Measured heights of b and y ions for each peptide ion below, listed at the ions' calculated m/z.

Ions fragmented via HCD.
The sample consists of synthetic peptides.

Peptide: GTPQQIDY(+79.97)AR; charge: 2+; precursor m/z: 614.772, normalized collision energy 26
489.186 2 y3
535.737 100 y8++
586.261 1 y9++
604.213 6 y4
717.297 6 y5
845.355 3 y6
1070.467 2 y8

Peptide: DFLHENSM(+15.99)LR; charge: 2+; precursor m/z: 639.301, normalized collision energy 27
175.119 9 y1
263.103 40 b2
288.203 3 y2
376.187 4 b3
435.238 3 y3
451.711 100 y7++
508.253 42 y8++
513.246 23 b4
522.270 8 y4
581.787 22 y9++
636.313 32 y5
642.288 16 b5
756.331 5 b6
765.356 51 y6
843.363 1 b7
902.415 44 y7
990.399 2 b8
1015.499 7 y8
1103.483 3 b9

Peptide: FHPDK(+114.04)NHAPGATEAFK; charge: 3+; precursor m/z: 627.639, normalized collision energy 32
147.113 10 y1
285.135 100 b2
294.181 11 y2
365.218 5 y3
410.714 7 y8++
494.261 4 y4
495.731 2 b7++
531.249 3 b8++
595.309 6 y5
608.286 2 b10++
643.805 1 b11++
666.346 2 y6
692.852 7 y12++
723.367 9 y7
750.365 8 y13++
758.850 2 b13++
794.369 3 b14++
798.892 76 y14++
820.420 60 y8
891.457 13 y9
1028.516 4 y10
1061.491 3 b8
1142.559 3 y11

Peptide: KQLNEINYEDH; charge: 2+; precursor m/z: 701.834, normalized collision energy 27
156.077 100 y1
257.161 16 b2
271.104 61 y2
370.245 19 b3
400.146 20 y3
484.288 4 b4
563.210 18 y4
613.330 9 b5
637.786 8 y10++
677.253 34 y5
726.414 13 b6
790.337 18 y6
840.457 6 b7
919.379 9 y7
1003.521 5 b8
1033.422 20 y8
1132.563 9 b9
1146.506 25 y9
1247.590 4 b10

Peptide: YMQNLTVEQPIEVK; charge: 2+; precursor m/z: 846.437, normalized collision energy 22
147.113 10 y1
246.181 15 y2
295.111 8 b2
375.224 14 y3
423.170 17 b3
537.213 14 b4
585.361 41 y5
650.297 38 b5
699.385 40 y12++
713.419 18 y6
751.344 10 b6
764.906 6 y13++
842.462 54 y7
850.413 9 b7
941.530 43 y8
979.455 7 b8
1042.578 100 y9
1107.514 12 b9
1155.662 18 y10
1269.705 32 y11
1317.651 5 b11
1397.763 9 y12
1446.693 7 b12
1528.804 2 y13
1545.762 4 b13

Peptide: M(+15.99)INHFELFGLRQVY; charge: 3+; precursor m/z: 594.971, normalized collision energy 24
182.081 89 y1
261.127 3 b2
281.150 6 y2
330.152 2 b5++
368.211 4 y6++
394.673 22 b6++
409.208 2 y3
441.745 27 y7++
451.215 16 b7++
498.287 2 y8++
512.229 2 b4
524.750 9 b8++
553.260 6 b9++
565.309 12 y4
659.297 2 b5
678.393 9 y5
687.853 13 b11++
735.415 61 y6
751.882 50 b12++
761.894 5 y12++
788.340 28 b6
801.417 100 b13++
882.483 25 y7
901.424 46 b7
995.567 4 y8
1048.492 3 b8
1105.514 4 b9

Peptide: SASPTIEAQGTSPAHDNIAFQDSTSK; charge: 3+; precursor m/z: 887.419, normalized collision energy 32
147.113 18 y1
159.076 95 b2
234.145 44 y2
246.108 38 b3
269.129 7 y5++
335.193 26 y3
343.161 5 b4
422.225 71 y4
444.209 11 b5
537.251 49 y5
557.293 4 b6
613.288 4 y11++
665.310 35 y6
681.818 44 y12++
686.336 6 b7
717.336 7 y13++
718.344 3 b15++
757.373 13 b8
765.863 58 y14++
809.379 40 y15++
812.378 56 y7
859.903 13 y16++
883.416 86 y8
885.431 11 b9
888.413 100 y17++
889.421 34 b18++
952.443 22 y18++
987.961 88 y19++
996.500 21 y9
1043.500 41 b11
1052.483 83 y20++
1109.025 49 y21++
1110.543 45 y10
1159.548 36 y22++
1163.533 8 b23++
1208.075 30 y23++
1225.570 42 y11
1227.585 4 b13
1251.591 8 y24++
1362.628 26 y12
1433.666 7 y13
1530.718 38 y14
1617.750 16 y15
1718.798 3 y16
1775.819 10 y17

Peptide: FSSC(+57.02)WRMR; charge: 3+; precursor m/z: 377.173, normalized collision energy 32
175.119 26 y1
235.108 2 b2
306.159 10 y2
324.674 5 y4++
404.689 9 y5++
448.205 39 y6++
462.261 1 y3
491.721 100 y7++
648.340 2 y4

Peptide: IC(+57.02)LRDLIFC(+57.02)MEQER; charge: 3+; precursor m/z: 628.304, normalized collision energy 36
175.119 31 y1
274.122 8 b2
304.162 9 y2
329.671 12 b5++
386.213 8 b6++
426.671 3 y6++
432.220 30 y3
561.263 48 y4
658.334 58 b5
692.303 92 y5
771.418 100 b6
805.395 21 y12++
852.334 80 y6
884.502 73 b7
885.410 27 y13++
999.402 75 y7
1031.571 24 b8
1112.486 3 y8
1191.601 2 b9

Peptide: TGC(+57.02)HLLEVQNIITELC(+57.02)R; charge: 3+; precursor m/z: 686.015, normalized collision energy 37
159.076 2 b2
175.119 18 y1
319.107 2 b3
335.150 7 y2
406.192 7 b7++
448.234 23 y3
455.726 5 b8++
456.166 12 b4
519.755 5 b9++
569.250 27 b5
576.777 5 b10++
577.276 21 y4
633.319 2 b11++
678.324 86 y5
682.334 24 b6
791.408 100 y6
811.377 54 b7
904.492 11 y7
910.445 27 b8
1018.535 17 y8
1038.504 12 b9
1146.594 3 y9
1152.547 11 b10
1265.631 2 b11

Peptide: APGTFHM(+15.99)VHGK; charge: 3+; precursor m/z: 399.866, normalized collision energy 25
147.113 5 y1
169.097 12 b2
204.134 18 y2
294.152 3 y5++
341.193 10 y3
362.682 8 y6++
436.216 8 y7++
440.262 8 y4
486.740 8 y8++
497.732 3 b9++
515.250 100 y9++
563.777 85 y10++
587.297 15 y5
724.356 8 y6

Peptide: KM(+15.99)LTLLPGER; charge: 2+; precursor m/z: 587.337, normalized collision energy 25
175.119 15 y1
276.138 36 b2
361.183 4 y3
389.222 15 b3
458.236 79 y4
490.269 7 b4
523.289 33 y9++
571.320 46 y5
603.353 14 b5
684.404 32 y6
716.438 28 b6
785.452 59 y7
898.536 100 y8
999.554 6 b9
1045.571 69 y9

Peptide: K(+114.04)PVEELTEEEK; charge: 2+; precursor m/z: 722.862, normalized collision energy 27
147.113 29 y1
276.155 42 y2
340.198 35 b2
405.198 14 y3
439.266 58 b3
534.241 11 y4
568.309 20 b4
601.793 23 y10++
635.288 21 y5
697.352 14 b5
748.372 16 y6
810.436 12 b6
877.415 24 y7
911.483 9 b7
1006.458 60 y8
1040.526 18 b8
1105.526 70 y9
1169.568 31 b9
1202.579 100 y10
1298.611 21 b10

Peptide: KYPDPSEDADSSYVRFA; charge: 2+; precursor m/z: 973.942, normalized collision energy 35
237.123 5 y2
292.166 51 b2
389.218 2 b3
393.224 28 y3
492.293 14 y4
504.245 51 b4
655.356 12 y5
722.323 93 y13++
742.388 21 y6
779.836 7 y14++
828.363 35 y15++
829.420 100 y7
909.894 16 y16++
944.447 33 y8
1015.484 56 y9
1130.511 35 y10
1259.554 19 y11
1346.586 23 y12
1443.639 70 y13
1558.666 2 y14